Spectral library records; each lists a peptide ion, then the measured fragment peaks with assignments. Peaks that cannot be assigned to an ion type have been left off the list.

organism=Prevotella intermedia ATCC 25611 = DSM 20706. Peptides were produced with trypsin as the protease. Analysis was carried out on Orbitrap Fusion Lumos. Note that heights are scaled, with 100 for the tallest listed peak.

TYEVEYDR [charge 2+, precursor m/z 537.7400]
84.04 1 immonium E-H2O
102.06 2 immonium E
136.08 13 immonium Y
158.09 1 y1-NH3
175.12 14 y1
201.12 2 internal-EV-CO
211.11 1 internal-EV-H2O
229.12 2 internal-EV
237.12 100 a2
247.11 1 b2-H2O
265.12 23 b2
273.12 2 y2-NH3
290.15 3 y2
293.12 5 internal-YE
358.16 1 internal-EVE
376.15 2 b3-H2O
394.16 8 b3
436.19 3 y3-NH3
453.21 11 y3
564.25 4 y4-H2O
565.24 1 y4-NH3
582.26 20 y4
681.33 37 y5
792.36 11 y6-H2O
810.37 75 y6
973.43 6 y7
Match probability: 99%